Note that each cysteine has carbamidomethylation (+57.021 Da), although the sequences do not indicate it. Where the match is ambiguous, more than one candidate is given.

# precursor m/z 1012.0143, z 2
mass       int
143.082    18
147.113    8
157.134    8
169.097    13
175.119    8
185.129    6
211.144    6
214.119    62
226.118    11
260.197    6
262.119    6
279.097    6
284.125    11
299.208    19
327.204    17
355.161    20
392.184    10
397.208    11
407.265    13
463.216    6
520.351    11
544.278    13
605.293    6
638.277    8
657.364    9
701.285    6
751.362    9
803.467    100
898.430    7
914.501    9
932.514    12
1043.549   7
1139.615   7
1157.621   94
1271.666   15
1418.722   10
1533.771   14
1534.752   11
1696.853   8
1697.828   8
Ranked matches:
  AAALYDFNPQEPGELFLK - near certain, 99%
Modifications: none | Elemental formula: C95H139N21O28 | Calculated monoisotopic mass: 2022.0098 Da | Precursor error: +2.1 ppm | Matched intensity: 88% | Cleavages seen: 13 of 17 | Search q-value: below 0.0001 | Species: Dreissena polymorpha | Measured neutral mass: 2022.014 Da
Ions assigned: 143.082 is b2, 147.113 is y1, 157.134 is internal AL-CO, 185.129 is internal AL, 214.119 is b3, 226.118 is internal PQ, 260.197 is y2, 262.119 is internal FN, 279.097 is internal YD, 284.125 is internal EPG, 299.208 is a4, 327.204 is b4, 355.161 is internal PQE, 392.184 is internal LYD, 397.208 is internal PGEL, 407.265 is y3, 463.216 is internal ALYD, 520.351 is y4, 544.278 is internal PGELF, 605.293 is b6, 638.277 is internal PQEPGE, 657.364 is internal PGELFL, 803.467 is y7, 914.501 is y8-H2O, 932.514 is y8, 1043.549 is y9-NH3, 1139.615 is y10-H2O, 1157.621 is y10, 1271.666 is y11, 1418.722 is y12, 1533.771 is y13

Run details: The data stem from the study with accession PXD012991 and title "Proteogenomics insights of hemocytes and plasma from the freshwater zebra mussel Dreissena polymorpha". Organism: Dreissena polymorpha. Digest: trypsin. Instrument for these spectra: Q Exactive.